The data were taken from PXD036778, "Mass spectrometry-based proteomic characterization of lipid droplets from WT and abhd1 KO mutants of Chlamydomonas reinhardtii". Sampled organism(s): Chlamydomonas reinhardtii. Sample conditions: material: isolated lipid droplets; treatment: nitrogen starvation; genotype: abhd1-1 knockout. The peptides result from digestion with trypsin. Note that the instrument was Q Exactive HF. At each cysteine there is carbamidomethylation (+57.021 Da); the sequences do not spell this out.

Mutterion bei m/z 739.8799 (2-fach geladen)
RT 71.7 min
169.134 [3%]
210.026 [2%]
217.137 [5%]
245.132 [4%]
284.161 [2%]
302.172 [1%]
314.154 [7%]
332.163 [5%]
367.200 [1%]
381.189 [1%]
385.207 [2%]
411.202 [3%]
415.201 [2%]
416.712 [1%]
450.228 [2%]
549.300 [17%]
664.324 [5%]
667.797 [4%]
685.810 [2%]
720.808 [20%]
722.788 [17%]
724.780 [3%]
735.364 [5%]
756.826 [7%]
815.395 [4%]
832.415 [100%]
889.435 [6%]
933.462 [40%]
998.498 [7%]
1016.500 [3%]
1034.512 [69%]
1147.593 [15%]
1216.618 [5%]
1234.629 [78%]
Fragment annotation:
* 217.137 = a2
* 245.132 = b2
* 284.161 = internal SLT-H2O
* 302.172 = internal SLT
* 314.154 = b3-H2O
* 332.163 = b3
* 416.712 = y8^2+
* 450.228 = y4
* 549.300 = y5
* 664.324 = y6
* 735.364 = y7
* 815.395 = y8-NH3
* 832.415 = y8
* 933.462 = y9
* 1016.500 = y10-H2O
* 1034.512 = y10
* 1147.593 = y11
* 1216.618 = y12-H2O
* 1234.629 = y12
Suggested sequence: IMSLTTPADVSSTR
Confidence: 99%
PTMs: none | Theoretical neutral mass: 1477.7446 Da | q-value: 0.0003 | Protein match: protein-S-isoprenylcysteine alpha-carbonyl methylesterase (CHLRE_02g119050v5, A0A2K3E3N0) | Protein positions: 296-309 | Organism: Chlamydomonas reinhardtii | Observed mass: 1477.745 Da